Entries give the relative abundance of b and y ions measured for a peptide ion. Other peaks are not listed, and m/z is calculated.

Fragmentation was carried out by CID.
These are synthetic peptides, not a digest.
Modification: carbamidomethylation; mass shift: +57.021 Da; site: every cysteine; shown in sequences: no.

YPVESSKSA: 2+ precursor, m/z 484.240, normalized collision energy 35
177.087 13 y2
240.127 3 y5^2
261.123 29 b2
304.648 4 y6^2
305.182 5 y3
354.182 7 y7^2
360.192 23 b3
392.214 18 y4
396.200 11 b7^2
402.709 87 y8^2
439.716 100 b8^2
479.246 1 y5
489.234 1 b4
576.266 9 b5
608.289 36 y6
663.298 5 b6
707.357 67 y7
791.393 40 b7
804.410 14 y8
878.425 3 b8

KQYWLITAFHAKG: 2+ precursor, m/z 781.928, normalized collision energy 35
257.161 2 b2
275.171 5 y3
366.195 10 y7^2
412.230 14 y4
420.224 5 b3
467.263 48 b7^2
479.279 27 y9^2
502.782 1 b8^2
559.299 25 y5
572.319 17 y10^2
576.316 21 b9^2
606.303 32 b4
630.336 22 y6
644.846 10 b10^2
680.364 100 b11^2
717.880 69 y12^2
719.388 80 b5
731.383 55 y7
744.411 97 b12^2
832.472 21 b6
844.468 48 y8
933.519 12 b7
957.552 46 y9
1004.556 28 b8
1143.631 30 y10
1151.625 15 b9
1288.684 12 b10
1306.694 28 y11
1359.721 13 b11
1434.753 7 y12

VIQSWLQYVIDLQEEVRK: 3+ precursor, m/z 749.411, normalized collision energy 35
213.160 1 b2
303.214 1 y2
330.687 1 y5^2
341.218 4 b3
394.717 1 y6^2
402.282 1 y3
428.250 1 b4
451.259 1 y7^2
508.772 1 y8^2
531.325 1 y4
565.314 1 y9^2
614.330 2 b5
614.848 2 y10^2
660.367 1 y5
696.380 5 y11^2
727.414 1 b6
760.409 7 y12^2
788.426 1 y6
816.951 33 y13^2
855.472 1 b7
901.510 1 y7
909.991 18 y14^2
953.507 67 y15^2
1017.536 100 y16^2
1018.536 48 b8
1117.604 1 b9
1129.621 1 y9
1228.690 1 y10
1230.688 1 b10
1345.715 1 b11
1391.753 1 y11
1458.799 1 b12
1519.812 1 y12
1586.858 1 b13
1632.896 1 y13
1844.943 1 b15

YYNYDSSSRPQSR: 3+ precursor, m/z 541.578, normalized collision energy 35
175.119 1 y1
244.135 1 y4^2
262.151 1 y2
322.185 1 y5^2
327.134 12 b2
365.701 1 y6^2
390.210 1 y3
409.217 2 y7^2
441.177 4 b3
452.733 11 y8^2
487.262 2 y4
510.247 13 y9^2
568.736 1 b9^2
591.779 25 y10^2
604.240 1 b4
617.262 1 b10^2
643.363 1 y5
648.800 100 y11^2
681.291 1 b11^2
719.267 2 b5
724.807 1 b12^2
730.332 20 y12^2
730.395 20 y6
806.299 1 b6
893.331 1 b7
980.363 1 b8
1136.464 1 b9

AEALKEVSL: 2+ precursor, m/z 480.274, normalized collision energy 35
201.087 48 b2
219.134 38 y2
272.124 18 b3
318.202 2 y3
371.211 1 b7^2
380.234 6 y7^2
385.208 20 b4
414.727 9 b8^2
444.755 4 y8^2
447.245 5 y4
513.303 3 b5
575.340 34 y5
642.346 4 b6
688.424 26 y6
741.414 60 b7
759.461 100 y7
828.446 38 b8
888.504 1 y8

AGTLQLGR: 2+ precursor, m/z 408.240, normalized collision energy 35
129.066 1 b2
175.119 5 y1
230.114 17 b3
232.140 37 y2
237.145 1 y4^2
293.687 5 y5^2
343.198 20 b4
344.211 43 y6^2
345.224 56 y3
372.722 8 y7^2
471.256 20 b5
473.283 100 y4
584.340 15 b6
586.367 30 y5
641.362 4 b7
687.415 7 y6
744.436 3 y7

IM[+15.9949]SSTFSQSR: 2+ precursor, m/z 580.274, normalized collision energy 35
175.119 1 y1
261.127 16 b2
262.151 6 y2
348.159 6 b3
363.182 1 y6^2
390.210 4 y3
435.191 3 b4
450.215 1 y8^2
477.242 15 y4
523.732 18 y9^2
536.238 2 b5
624.310 15 y5
683.307 3 b6
725.358 13 y6
770.339 1 b7
812.390 16 y7
898.398 2 b8
899.422 100 y8
985.430 1 b9
1046.457 3 y9

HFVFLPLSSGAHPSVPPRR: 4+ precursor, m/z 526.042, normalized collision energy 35
166.114 1 y2^2
175.119 7 y1
192.605 1 b3^2
237.814 2 y6^3
263.166 3 y4^2
266.139 4 b4^2
270.164 2 y7^3
285.135 8 b2
315.851 2 y8^3
322.681 6 b5^2
331.220 3 y2
339.530 5 y9^3
356.217 4 y6^2
358.537 4 y10^3
371.208 27 b6^2
384.203 5 b3
387.548 10 y11^3
404.743 12 y7^2
416.558 14 y12^3
427.750 13 b7^2
428.273 6 y3
431.896 9 b12^3
454.253 11 y13^3
464.247 12 b13^3
471.266 20 b8^2
473.272 25 y8^2
486.604 47 y14^3
493.258 26 b14^3
514.782 56 b9^2
525.326 4 y4
526.281 3 b15^3
531.271 8 b4
537.302 25 y10^2
543.293 6 b10^2
558.631 14 b16^3
573.321 10 y16^3
578.811 10 b11^2
580.818 32 y11^2
606.344 32 y17^3
624.334 100 y12^2
624.394 100 y5
644.355 59 b5
647.341 14 b12^2
655.367 13 y18^3
680.876 22 y13^2
695.867 16 b13^2
711.426 8 y6
729.402 38 y14^2
739.383 13 b14^2
741.408 4 b6
788.917 2 b15^2
808.479 5 y7
837.444 3 b16^2
854.492 7 b7
909.013 1 y17^2
1016.575 1 y9
1028.556 1 b9
1073.596 1 y10
1085.578 1 b10

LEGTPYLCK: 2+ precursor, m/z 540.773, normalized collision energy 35
243.134 38 b2
292.149 1 y4^2
300.155 5 b3
307.143 6 y2
340.675 2 y5^2
391.199 1 y6^2
401.203 24 b4
419.710 1 y7^2
420.228 3 y3
484.231 3 y8^2
498.256 1 b5
583.291 1 y4
661.319 1 b6
680.344 81 y5
774.403 1 b7
781.391 6 y6
838.413 100 y7
934.434 2 b8
967.455 4 y8

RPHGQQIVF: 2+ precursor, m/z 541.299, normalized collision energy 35
166.086 1 y1
224.624 1 b4^2
254.161 29 b2
265.155 5 y2
288.654 1 b5^2
352.683 7 b6^2
378.239 1 y3
391.220 2 b3
409.225 53 b7^2
448.242 1 b4
458.759 100 b8^2
463.248 1 y8^2
506.297 1 y4
576.300 2 b5
634.356 1 y5
691.377 1 y6
704.359 3 b6
817.443 12 b7
828.436 30 y7
916.511 1 b8
925.489 1 y8

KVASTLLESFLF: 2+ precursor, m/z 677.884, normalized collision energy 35
228.171 1 b2
279.170 21 y2
299.208 3 b3
357.231 1 b7^2
386.240 4 b4
426.239 4 y3
465.269 3 b9^2
487.287 8 b5
513.271 17 y4
538.803 18 b10^2
595.345 100 b11^2
600.372 21 b6
642.313 19 y5
713.456 28 b7
755.397 14 y6
842.498 40 b8
868.482 6 y7
929.530 15 b9
969.529 3 y8
1056.561 5 y9
1076.599 63 b10
1127.598 3 y10
1189.683 28 b11

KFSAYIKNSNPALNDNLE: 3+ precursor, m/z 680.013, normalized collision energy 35
261.145 5 y2
276.171 1 b2
299.155 1 b5^2
355.697 1 b6^2
363.203 1 b3
375.187 1 y3
434.240 1 b4
476.766 1 b8^2
490.214 3 y4
520.282 3 b9^2
577.304 13 b10^2
597.303 3 b5
604.257 10 y5
661.349 12 b12^2
664.826 8 y12^2
710.387 4 b6
717.341 3 y6
717.891 17 b13^2
721.368 2 y13^2
774.912 14 b14^2
788.378 1 y7
802.899 13 y14^2
832.426 3 b15^2
838.418 2 y15^2
838.482 2 b7
885.431 7 y8
889.447 52 b16^2
945.989 100 b17^2
952.525 1 b8
955.468 2 y17^2
999.474 1 y9
1039.557 1 b9
1086.506 1 y10
1153.600 1 b10
1200.549 1 y11
1250.653 1 b11
1321.690 1 b12
1434.774 1 b13
1548.817 1 b14
1663.844 1 b15

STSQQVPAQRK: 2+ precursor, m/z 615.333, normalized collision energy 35
189.087 1 b2
276.119 1 b3
300.185 1 y5^2
303.214 3 y2
349.719 1 y6^2
404.178 2 b4
413.748 1 y7^2
431.272 2 y3
477.778 4 y8^2
502.310 3 y4
521.294 23 y9^2
532.236 7 b5
542.281 3 b10^2
571.817 4 y10^2
599.362 100 y5
631.305 6 b6
698.431 20 y6
728.357 1 b7
799.394 1 b8
826.489 10 y7
927.453 1 b9
954.548 2 y8
1041.580 2 y9
1083.554 3 b10